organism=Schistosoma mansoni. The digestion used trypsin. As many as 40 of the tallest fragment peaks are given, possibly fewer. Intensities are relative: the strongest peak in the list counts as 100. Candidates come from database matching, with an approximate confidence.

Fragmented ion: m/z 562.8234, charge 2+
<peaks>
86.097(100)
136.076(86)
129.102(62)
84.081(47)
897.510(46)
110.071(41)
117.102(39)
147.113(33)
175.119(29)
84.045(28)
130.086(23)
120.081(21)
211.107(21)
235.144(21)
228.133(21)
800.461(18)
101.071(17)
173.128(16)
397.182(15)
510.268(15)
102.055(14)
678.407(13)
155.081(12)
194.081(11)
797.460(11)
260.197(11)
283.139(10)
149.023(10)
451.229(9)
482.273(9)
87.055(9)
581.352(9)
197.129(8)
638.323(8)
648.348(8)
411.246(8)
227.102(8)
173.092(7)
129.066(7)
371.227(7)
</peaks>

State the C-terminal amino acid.
Lysine (K).

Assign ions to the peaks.
147.113 y1 +K, 260.197 y2 +L, 800.461 y7, 897.510 y8 +P, 228.133 b2 +VQ, 510.268 b5 +PGQ, 129.102 y1-18, 130.086 y1-17, 371.227 y3-17, 211.107 b2-17, 482.273 a5, 283.139 int QPG, 397.182 int PGQN, 638.323 int PGQNIQ, 84.045 imm(Q-17), 84.081 imm(K-17), 86.097 imm(L/I), 87.055 imm(N), 101.071 imm(Q)

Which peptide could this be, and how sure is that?
VQPGQNIQLK
Confidence in the match: near certain, 99%

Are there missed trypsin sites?
No missed cleavages.

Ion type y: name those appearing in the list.
y1, y2, y7 and y8.